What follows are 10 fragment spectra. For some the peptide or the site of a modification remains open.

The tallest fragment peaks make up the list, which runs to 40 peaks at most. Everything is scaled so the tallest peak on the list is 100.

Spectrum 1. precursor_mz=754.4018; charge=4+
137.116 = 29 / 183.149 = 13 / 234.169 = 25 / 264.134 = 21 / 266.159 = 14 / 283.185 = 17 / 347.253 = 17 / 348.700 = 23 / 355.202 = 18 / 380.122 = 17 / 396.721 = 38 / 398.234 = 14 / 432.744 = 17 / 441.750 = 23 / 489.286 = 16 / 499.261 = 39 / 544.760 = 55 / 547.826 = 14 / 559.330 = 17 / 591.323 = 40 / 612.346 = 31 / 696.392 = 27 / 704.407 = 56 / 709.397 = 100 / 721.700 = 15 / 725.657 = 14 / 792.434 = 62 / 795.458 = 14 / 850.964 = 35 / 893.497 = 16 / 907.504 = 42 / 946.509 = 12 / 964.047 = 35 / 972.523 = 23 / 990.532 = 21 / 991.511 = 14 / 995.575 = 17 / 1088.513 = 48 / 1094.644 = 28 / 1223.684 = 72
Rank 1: K[Label:13C(6)15N(2)]PLPDHVSIVEPK[Label:13C(6)15N(2)]DEILPTT[Phospho]PISEQK[Label:13C(6)15N(2)]
Estimated confidence: near certain
Other candidates: none
Ion assignments: 137.116 -> y1-H2O, 234.169 -> b2, 266.159 -> y2-NH3, 283.185 -> y2, 347.253 -> b3, 348.700 -> b6++, 355.202 -> y6++, 380.122 -> int. PTT[Phospho], 396.721 -> y7-H3PO4++, 398.234 -> b7++, 432.744 -> b8-H2O++, 441.750 -> b8++, 489.286 -> b9-H2O++, 499.261 -> y4, 544.760 -> y9++, 547.826 -> b10++, 559.330 -> b5, 591.323 -> int. PK[Label:13C(6)15N(2)]DEI, 612.346 -> y5, 696.392 -> b6, 704.407 -> int. PK[Label:13C(6)15N(2)]DEIL, 709.397 -> y6, 792.434 -> y7-H3PO4, 795.458 -> b7, 850.964 -> b15++, 907.504 -> b16++, 964.047 -> b17++, 990.532 -> y9-H3PO4, 995.575 -> b9, 1088.513 -> y9, 1094.644 -> b10, 1223.684 -> b11

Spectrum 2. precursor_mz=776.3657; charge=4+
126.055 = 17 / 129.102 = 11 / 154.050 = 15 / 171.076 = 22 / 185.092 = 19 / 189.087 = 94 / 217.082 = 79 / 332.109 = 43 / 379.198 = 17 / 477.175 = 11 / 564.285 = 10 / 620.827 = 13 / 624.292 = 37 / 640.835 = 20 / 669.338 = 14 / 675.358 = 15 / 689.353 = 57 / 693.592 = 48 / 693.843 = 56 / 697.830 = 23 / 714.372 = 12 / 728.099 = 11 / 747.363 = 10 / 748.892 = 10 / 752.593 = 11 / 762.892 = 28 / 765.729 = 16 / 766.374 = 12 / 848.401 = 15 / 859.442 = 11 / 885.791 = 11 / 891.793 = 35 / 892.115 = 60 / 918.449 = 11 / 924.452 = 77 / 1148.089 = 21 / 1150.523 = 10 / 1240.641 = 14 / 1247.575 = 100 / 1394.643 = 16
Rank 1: no confident match

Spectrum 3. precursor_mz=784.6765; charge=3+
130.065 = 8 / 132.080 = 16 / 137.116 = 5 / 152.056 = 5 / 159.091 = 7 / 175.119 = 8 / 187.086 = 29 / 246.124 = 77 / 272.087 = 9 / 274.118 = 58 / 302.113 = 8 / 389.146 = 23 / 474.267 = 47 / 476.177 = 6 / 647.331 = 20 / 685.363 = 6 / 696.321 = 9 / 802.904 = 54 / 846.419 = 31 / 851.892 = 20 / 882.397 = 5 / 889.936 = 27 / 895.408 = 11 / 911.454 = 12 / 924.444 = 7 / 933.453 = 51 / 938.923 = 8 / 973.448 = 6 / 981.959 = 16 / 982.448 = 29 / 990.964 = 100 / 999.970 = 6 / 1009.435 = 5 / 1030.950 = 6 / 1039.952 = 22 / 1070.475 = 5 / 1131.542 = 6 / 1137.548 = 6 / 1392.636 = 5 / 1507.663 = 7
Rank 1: SWDSSSPVDRPEPEAAS[Phospho]PTTR
Estimated confidence: near certain
Other candidates: none
Ion assignments: 159.091 -> imm(W), 175.119 -> y1, 246.124 -> a2, 274.118 -> b2, 302.113 -> int. WD, 389.146 -> b3, 474.267 -> y4, 476.177 -> b4, 647.331 -> y12-H3PO4++, 685.363 -> y7-H3PO4, 696.321 -> y12++, 802.904 -> y15-H3PO4++, 846.419 -> y16-H3PO4++, 851.892 -> y15++, 889.936 -> y17-H3PO4++, 895.408 -> y16++, 911.454 -> y9-H3PO4, 933.453 -> y18-H3PO4++, 938.923 -> y17++, 982.448 -> y18++, 990.964 -> y19-H3PO4++, 1009.435 -> y9, 1030.950 -> y19-H2O++, 1039.952 -> y19++, 1137.548 -> y11-H3PO4

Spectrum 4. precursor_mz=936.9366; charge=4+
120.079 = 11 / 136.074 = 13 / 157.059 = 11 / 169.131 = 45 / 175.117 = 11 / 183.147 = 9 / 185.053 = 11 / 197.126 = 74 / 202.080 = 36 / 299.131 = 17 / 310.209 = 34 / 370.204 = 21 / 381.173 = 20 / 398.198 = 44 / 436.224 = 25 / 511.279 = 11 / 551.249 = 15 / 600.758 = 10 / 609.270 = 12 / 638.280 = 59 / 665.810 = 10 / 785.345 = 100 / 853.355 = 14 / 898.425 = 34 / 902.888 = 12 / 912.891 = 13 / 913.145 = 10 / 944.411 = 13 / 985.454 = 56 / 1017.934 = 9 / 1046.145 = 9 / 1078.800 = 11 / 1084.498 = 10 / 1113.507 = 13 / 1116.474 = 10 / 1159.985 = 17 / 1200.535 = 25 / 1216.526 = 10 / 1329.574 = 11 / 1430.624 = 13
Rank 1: no confident match

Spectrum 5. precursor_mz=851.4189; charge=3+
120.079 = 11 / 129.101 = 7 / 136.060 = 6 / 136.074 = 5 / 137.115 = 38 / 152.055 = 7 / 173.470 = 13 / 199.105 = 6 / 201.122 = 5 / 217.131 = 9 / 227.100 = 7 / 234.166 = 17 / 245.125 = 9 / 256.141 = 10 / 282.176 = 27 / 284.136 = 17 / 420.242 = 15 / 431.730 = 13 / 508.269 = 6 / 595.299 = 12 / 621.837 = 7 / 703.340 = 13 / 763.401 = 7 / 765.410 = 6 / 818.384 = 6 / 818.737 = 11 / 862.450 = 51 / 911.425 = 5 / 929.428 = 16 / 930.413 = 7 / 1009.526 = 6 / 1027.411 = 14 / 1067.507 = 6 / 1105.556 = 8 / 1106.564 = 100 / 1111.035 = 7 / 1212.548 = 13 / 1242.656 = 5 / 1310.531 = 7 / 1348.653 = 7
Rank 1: K[Label:13C(6)15N(2)]PSPSES[Phospho]PEPWK[Label:13C(6)15N(2)]PFPAVSPEPR[Label:13C(6)15N(4)]
Estimated confidence: toss-up
Other candidates: K[Label:13C(6)15N(2)]PS[Phospho]PSESPEPWK[Label:13C(6)15N(2)]PFPAVSPEPR[Label:13C(6)15N(4)] [long shot]; K[Label:13C(6)15N(2)]PSPS[Phospho]ESPEPWK[Label:13C(6)15N(2)]PFPAVSPEPR[Label:13C(6)15N(4)] [long shot]
The site of the modification is ambiguous.
Ion assignments, taking the likeliest candidate: 120.079 -> imm(F), 199.105 -> int. PE-CO, 217.131 -> int. PF-CO, 227.100 -> int. PE, 234.166 -> b2, 245.125 -> int. PF, 256.141 -> int. PW-CO, 282.176 -> y2, 284.136 -> int. PW, 420.242 -> int. PWK[Label:13C(6)15N(2)], 431.730 -> y8++, 508.269 -> y4, 595.299 -> y5, 621.837 -> y11++, 703.340 -> b7-H3PO4, 763.401 -> y13++, 765.410 -> y7, 818.737 -> precursor-H3PO4+++, 862.450 -> y8, 929.428 -> b9-H3PO4, 1009.526 -> y9, 1027.411 -> b9, 1067.507 -> y19-H3PO4++, 1106.564 -> y10, 1111.035 -> y20-H3PO4++, 1212.548 -> b11-H3PO4, 1242.656 -> y11, 1310.531 -> b11, 1348.653 -> b12-H3PO4

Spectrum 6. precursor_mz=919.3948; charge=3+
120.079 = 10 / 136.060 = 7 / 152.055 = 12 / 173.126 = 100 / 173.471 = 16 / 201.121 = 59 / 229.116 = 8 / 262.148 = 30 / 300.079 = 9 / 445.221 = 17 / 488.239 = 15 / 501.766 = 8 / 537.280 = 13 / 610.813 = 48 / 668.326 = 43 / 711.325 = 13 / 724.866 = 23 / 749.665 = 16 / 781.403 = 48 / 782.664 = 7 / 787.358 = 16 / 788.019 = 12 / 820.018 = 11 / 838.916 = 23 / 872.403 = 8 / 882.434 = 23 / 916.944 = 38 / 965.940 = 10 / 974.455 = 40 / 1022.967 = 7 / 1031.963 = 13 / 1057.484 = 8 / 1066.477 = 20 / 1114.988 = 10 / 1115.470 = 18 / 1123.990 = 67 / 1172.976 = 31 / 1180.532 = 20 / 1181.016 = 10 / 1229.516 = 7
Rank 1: SLLDS[Phospho]DDS[Phospho]SDLLDFALSASRPESR
Estimated confidence: very likely
Other candidates: SLLDS[Phospho]DDSS[Phospho]DLLDFALSASRPESR [long shot]
The site of the modification is ambiguous.
Ion assignments, taking the likeliest candidate: 120.079 -> imm(F), 173.126 -> a2, 201.121 -> b2, 229.116 -> int. LD, 262.148 -> y2, 445.221 -> y8++, 488.239 -> y4, 501.766 -> y9++, 537.280 -> y10++, 610.813 -> y11++, 668.326 -> y12++, 724.866 -> y13++, 781.403 -> y14++, 838.916 -> y15++, 872.403 -> y8-NH3, 882.434 -> y16++, 916.944 -> y17-H3PO4++, 965.940 -> y17++, 974.455 -> y18-H3PO4++, 1031.963 -> y19-H3PO4++, 1115.470 -> y20-H3PO4++, 1172.976 -> y21-H3PO4++, 1229.516 -> y22-H3PO4++

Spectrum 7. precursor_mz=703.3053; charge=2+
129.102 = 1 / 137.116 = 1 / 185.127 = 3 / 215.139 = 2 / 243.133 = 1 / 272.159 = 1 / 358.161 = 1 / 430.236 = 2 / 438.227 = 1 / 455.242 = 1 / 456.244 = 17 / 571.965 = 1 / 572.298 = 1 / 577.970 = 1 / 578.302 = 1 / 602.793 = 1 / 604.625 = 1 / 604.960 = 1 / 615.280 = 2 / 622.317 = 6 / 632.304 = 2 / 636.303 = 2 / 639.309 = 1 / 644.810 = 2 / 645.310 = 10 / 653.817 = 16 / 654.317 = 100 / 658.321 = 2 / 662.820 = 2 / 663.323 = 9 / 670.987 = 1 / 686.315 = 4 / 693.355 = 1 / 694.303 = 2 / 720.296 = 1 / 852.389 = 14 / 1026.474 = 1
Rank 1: MTSER[Label:13C(6)15N(4)]APS[Phospho]PSSR[Label:13C(6)15N(4)]
Estimated confidence: near certain
Other candidates: none
Ion assignments: 185.127 -> y1, 272.159 -> y2, 430.236 -> y8-H3PO4++, 438.227 -> y4-H2O, 456.244 -> y4, 615.280 -> b5, 622.317 -> y6-H3PO4, 654.317 -> precursor-H3PO4++, 658.321 -> a6, 686.315 -> b6, 693.355 -> y7-H3PO4, 694.303 -> precursor-H2O++, 720.296 -> y6, 852.389 -> b8-H3PO4

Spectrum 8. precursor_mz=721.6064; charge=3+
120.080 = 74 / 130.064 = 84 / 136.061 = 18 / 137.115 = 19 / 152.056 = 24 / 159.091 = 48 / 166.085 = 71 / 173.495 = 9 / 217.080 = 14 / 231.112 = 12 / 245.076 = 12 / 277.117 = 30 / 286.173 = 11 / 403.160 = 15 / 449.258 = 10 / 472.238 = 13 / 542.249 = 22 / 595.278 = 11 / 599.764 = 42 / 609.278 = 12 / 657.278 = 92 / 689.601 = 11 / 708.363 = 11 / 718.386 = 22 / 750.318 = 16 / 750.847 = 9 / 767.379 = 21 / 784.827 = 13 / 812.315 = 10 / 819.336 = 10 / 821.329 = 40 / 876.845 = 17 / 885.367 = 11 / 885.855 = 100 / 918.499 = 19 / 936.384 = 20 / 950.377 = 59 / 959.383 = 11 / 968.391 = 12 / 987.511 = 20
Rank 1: unassigned

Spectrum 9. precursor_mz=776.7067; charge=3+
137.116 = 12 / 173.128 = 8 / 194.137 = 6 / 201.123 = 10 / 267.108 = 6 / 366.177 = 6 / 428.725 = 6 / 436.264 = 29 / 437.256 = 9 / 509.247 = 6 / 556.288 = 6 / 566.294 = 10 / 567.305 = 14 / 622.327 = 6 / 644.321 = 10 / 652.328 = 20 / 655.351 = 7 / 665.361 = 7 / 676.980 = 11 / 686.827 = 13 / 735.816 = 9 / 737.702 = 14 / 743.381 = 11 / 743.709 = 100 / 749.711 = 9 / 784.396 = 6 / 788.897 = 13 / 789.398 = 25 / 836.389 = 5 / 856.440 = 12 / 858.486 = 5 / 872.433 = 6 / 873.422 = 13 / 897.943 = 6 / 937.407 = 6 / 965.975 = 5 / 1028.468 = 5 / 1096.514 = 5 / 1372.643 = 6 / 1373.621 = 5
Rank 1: no confident match

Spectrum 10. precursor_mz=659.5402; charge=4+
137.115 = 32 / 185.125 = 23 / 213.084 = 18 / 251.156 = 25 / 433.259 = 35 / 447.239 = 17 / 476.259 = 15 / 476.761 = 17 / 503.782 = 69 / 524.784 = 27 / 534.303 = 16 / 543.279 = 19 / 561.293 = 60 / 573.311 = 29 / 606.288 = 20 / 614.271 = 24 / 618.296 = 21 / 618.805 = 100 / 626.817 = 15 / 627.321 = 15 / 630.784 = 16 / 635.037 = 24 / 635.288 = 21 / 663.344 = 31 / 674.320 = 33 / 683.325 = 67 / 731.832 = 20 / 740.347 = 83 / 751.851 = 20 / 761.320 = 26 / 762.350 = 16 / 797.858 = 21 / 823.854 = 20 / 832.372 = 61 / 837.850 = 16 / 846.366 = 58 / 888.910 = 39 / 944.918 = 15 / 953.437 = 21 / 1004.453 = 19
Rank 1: K[Label:13C(6)15N(2)]NS[Phospho]ITEIS[Phospho]DNEDDLLEYHR[Label:13C(6)15N(4)]R[Label:13C(6)15N(4)]
Estimated confidence: very likely
Other candidates: none
Ion assignments: 185.125 -> y1, 251.156 -> b2, 433.259 -> b4-H3PO4, 447.239 -> y6++, 503.782 -> y7++, 534.303 -> b5-H3PO4, 561.293 -> y8++, 614.271 -> b5-H2O, 618.805 -> y9++, 635.037 -> precursor-H3PO4++++, 635.288 -> precursor-H3PO4++++ isotope, 663.344 -> b6-H3PO4, 674.320 -> y10-H2O++, 683.325 -> y10++, 731.832 -> y11-NH3++, 740.347 -> y11++, 761.320 -> b6, 797.858 -> y12++, 832.372 -> y13-H3PO4++, 888.910 -> y14-H3PO4++, 953.437 -> y15-H3PO4++

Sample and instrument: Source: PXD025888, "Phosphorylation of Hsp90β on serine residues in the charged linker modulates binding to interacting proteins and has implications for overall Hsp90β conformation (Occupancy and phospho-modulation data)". The sample was sourced from Homo sapiens. Mass spectrometer: Orbitrap Fusion.